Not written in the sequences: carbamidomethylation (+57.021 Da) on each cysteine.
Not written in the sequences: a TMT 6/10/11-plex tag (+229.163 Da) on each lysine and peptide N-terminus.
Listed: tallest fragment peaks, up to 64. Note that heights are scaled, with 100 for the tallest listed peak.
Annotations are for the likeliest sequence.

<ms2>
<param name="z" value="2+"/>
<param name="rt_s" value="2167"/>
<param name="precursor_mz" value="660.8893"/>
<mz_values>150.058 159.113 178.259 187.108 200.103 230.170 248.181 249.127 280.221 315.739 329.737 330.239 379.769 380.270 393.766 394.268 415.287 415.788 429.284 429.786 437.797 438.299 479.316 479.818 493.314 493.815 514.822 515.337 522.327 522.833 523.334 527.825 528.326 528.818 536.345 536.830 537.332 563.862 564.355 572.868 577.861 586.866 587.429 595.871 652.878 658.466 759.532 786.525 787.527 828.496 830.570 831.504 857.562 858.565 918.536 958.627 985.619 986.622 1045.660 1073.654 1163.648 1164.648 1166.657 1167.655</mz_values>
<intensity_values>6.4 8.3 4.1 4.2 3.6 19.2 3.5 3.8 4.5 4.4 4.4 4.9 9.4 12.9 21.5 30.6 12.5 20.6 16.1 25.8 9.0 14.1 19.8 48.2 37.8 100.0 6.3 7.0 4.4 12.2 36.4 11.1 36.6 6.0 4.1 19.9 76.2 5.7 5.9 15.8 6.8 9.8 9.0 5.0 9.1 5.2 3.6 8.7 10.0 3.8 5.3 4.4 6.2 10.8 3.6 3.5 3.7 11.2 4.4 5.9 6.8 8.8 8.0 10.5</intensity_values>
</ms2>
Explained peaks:
150.058 y1
249.127 y2
587.429 b1
658.466 b2
786.525 b3
857.562 b4
429.284 b4^2+
985.619 b5
493.314 b5^2+
536.830 b6^2+
527.825 b6-H2O^2+
230.170 tag ion
Possible identities:
1) KAQAQSVM (99%)
Modifications: only the fixed ones; Molecular formula: C51[13C]8H103N13[15N]2O16S; Theoretical neutral mass: 1319.7637 Da; Precursor mass error: +0.3 ppm; Intensity explained: 17%; Cleavages seen: 7 of 7; Residues the ladder does not order: none

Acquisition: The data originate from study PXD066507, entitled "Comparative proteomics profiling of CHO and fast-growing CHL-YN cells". Species: Cricetulus griseus. Sample details: tmt channels: CHO-K1-IgG cells, CHL-YN-IgG cells, lung tissue (triplicates); fraction: 12. Digestion protease: trypsin. The peptide ions were fragmented by HCD; the mass spectrometer was Orbitrap Fusion Lumos.